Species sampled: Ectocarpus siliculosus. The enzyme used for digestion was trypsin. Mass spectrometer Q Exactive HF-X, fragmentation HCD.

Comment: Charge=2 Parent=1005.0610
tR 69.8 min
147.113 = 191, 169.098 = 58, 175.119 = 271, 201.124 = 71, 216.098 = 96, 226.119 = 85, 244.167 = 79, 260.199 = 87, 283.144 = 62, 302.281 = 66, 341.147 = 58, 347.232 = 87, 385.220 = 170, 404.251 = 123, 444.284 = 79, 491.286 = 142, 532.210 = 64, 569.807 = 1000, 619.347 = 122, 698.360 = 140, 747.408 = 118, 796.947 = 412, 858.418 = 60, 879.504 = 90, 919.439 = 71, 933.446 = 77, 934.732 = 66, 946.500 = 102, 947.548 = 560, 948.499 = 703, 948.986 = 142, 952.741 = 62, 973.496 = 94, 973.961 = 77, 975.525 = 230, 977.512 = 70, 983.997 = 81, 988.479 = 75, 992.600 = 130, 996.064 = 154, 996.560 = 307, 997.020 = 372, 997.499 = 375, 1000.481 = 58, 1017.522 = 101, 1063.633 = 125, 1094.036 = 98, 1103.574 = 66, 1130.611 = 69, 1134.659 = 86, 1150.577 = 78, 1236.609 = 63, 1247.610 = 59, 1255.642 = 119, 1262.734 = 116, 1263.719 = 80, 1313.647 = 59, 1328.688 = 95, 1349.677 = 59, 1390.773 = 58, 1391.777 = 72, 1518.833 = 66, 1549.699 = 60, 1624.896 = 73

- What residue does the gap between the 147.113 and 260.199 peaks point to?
  A difference of 113.086 is observed; it matches leucine or isoleucine (L/I), residue mass 113.084.

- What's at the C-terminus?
  That is lysine (K).

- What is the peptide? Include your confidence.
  {"DLRPGNLLLAAQGAGASGSLK": "99%"}

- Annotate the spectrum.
  147.113	y1
260.199	y2
347.232	y3
404.251	y4
491.286	y5
619.347	y7
747.408	y9
946.500	y11
1017.522	y12
1130.611	y13
1624.896	y18
947.548	y20(2+)
385.220	b3
879.504	b8
992.600	b9
1063.633	b10
1134.659	b11
1262.734	b12
1390.773	b14
1518.833	b16
858.418	y10-NH3
201.124	a2
996.064	p-H2O(2+)
996.560	p-NH3(2+)
216.098	int. GAS
1391.777	b14+i

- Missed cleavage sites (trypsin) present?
  Count: 0.